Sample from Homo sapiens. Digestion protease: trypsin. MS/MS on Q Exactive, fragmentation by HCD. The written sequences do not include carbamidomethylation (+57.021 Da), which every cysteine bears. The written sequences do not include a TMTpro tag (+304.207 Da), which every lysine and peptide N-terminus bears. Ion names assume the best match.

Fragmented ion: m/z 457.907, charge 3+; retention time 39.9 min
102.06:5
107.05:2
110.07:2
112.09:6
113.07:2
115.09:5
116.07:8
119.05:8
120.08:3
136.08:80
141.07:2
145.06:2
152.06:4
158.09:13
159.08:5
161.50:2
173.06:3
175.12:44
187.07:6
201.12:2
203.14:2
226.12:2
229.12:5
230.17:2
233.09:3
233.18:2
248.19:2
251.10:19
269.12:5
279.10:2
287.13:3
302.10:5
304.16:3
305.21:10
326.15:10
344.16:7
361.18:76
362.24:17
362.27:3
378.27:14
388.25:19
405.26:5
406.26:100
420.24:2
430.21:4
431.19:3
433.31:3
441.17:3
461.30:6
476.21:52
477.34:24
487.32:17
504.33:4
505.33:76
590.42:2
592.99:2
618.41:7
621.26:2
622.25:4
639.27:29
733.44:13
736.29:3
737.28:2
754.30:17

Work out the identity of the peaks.
175.12 = y1 +R | 304.16 = y2 +E | 361.18 = y3 +G | 476.21 = y4 +N[+0.9840] | 639.27 = y5 +Y | 754.30 = y6 +D | 406.26 = b1 +T | 505.33 = b2 +V | 618.41 = b3 +I | 733.44 = b4 +D | 158.09 = y1-NH3 | 287.13 = y2-NH3 | 344.16 = y3-NH3 | 621.26 = y5-H2O | 622.25 = y5-NH3 | 736.29 = y6-H2O | 487.32 = b2-H2O | 378.27 = a1 | 477.34 = a2 | 590.42 = a3 | 145.06 = N[+0.9840]G-CO internal | 159.08 = GE-CO internal | 173.06 = N[+0.9840]G internal | 187.07 = GE internal | 201.12 = ID-CO internal | 229.12 = ID internal | 251.10 = DY-CO internal | 279.10 = DY internal | 302.10 = N[+0.9840]GE internal | 102.06 = E immonium | 112.09 = R-NH3 immonium | 136.08 = Y immonium | 305.21 = whole tag

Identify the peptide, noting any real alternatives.
TVIDYN[+0.9840]GER
Est. probability: 0.99